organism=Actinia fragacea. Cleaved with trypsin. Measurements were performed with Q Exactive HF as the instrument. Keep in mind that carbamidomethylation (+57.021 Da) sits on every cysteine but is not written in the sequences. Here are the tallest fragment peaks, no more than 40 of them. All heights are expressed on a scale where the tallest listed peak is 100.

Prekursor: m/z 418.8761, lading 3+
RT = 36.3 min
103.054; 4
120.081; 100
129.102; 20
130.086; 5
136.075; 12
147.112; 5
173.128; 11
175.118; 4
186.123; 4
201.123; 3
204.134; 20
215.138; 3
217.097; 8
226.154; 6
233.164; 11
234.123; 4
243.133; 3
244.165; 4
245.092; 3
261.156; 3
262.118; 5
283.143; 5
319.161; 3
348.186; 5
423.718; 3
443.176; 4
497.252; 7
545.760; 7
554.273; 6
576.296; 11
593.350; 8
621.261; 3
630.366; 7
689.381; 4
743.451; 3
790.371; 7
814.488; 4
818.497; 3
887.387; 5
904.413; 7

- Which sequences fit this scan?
  #1 FNFLREEDGK - 99%

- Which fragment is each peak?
  120.081 immonium F; 129.102 y1-H2O; 204.134 y2; 497.252 y8^2+; 554.273 y9^2+; 147.112 y1; 130.086 y1-NH3; 262.118 b2; 234.123 a2; 186.123 y2-H2O; 245.092 b2-NH3; 423.718 y7^2+; 319.161 y3